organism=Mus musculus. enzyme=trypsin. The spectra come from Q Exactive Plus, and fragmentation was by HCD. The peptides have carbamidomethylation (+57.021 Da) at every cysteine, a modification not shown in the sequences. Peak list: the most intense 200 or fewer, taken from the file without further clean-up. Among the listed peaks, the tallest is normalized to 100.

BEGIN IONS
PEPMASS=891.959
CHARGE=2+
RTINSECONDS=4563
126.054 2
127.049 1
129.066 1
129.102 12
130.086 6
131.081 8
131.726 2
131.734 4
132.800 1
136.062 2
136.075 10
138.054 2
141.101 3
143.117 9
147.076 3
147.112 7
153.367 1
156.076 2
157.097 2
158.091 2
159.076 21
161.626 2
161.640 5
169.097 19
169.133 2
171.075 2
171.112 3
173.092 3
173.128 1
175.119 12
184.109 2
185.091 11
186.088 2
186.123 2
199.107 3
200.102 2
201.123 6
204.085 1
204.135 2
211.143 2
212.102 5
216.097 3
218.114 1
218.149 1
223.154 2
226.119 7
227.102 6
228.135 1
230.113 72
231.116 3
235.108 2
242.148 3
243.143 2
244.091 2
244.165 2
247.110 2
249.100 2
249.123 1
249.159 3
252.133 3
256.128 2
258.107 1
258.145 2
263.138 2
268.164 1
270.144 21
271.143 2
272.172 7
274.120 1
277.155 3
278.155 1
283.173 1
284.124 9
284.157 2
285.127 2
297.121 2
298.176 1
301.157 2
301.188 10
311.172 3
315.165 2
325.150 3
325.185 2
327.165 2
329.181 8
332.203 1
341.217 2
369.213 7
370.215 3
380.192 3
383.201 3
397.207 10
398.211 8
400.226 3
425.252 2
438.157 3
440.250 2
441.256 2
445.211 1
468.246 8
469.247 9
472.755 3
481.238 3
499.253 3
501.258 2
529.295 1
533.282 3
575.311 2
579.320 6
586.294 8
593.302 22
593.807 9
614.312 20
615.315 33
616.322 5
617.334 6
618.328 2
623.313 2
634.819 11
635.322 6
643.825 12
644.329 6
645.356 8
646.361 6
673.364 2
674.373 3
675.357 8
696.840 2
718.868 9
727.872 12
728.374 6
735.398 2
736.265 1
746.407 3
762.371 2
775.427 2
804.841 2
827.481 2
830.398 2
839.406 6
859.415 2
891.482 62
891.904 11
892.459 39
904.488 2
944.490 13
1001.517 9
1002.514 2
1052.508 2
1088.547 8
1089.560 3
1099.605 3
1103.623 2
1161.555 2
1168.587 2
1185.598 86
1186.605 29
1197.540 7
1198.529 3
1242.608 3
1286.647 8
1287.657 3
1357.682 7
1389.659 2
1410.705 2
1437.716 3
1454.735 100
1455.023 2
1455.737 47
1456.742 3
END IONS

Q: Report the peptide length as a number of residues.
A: Peptide length = 18 residues.

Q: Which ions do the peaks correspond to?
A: 175.119 y1 +R; 272.172 y2 +P; 400.226 y3 +Q; 675.357 y5 +FQ; 944.490 y8 +PTA; 1001.517 y9 +G; 501.258 y9(2+); 1088.547 y10 +S; 1185.598 y11 +P; 593.302 y11(2+); 1286.647 y12 +T; 643.825 y12(2+); 1357.682 y13 +A; 1454.735 y14 +P; 727.872 y14(2+); 159.076 b2 +SA; 230.113 b3 +A; 329.181 b4 +V; 158.091 y1-NH3; 383.201 y3-NH3; 634.819 y12-H2O(2+); 1437.716 y14-NH3; 718.868 y14-H2O(2+); 212.102 b3-H2O; 311.172 b4-H2O; 131.081 a2; 301.188 a4; 141.101 internal-PA-CO; 143.117 internal-AV-CO; 157.097 internal-PS-CO; 169.097 internal-PA; 171.112 internal-AV; 173.092 internal-AT; 185.091 internal-PS; 199.107 internal-TP; 226.119 internal-QP; 242.148 internal-AAV; 252.133 internal-PAT-H2O; 256.128 internal-GPT; 268.164 internal-AVP; 270.144 internal-PAT; 327.165 internal-GPTA; 369.213 internal-VPAT; 231.116 b3+i; 370.215 internal-VPAT+i; 593.807 y11(2+)+i; 635.322 y12-H2O(2+)+i; 644.329 y12(2+)+i; 728.374 y14(2+)+i; 1002.514 y9+i; 1186.605 y11+i; 1287.657 y12+i; 1455.737 y14+i; 1456.742 y14+2i

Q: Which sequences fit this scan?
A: SAAVPATPSGPTAFQQPR
Chance of being right: 0.99

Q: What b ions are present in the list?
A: b2, b3 and b4.

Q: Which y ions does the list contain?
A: y1, y2, y3, y5, y8, y9, y10, y11, y12, y13 and y14.

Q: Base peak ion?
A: m/z: 1454.735 | Ion: y14 | Description: the last 14 residues (PATPSGPTAFQQPR), charge 1+

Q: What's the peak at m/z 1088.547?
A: For m/z 1088.547, the assignment is y10: the last 10 residues (SGPTAFQQPR), charge 1+.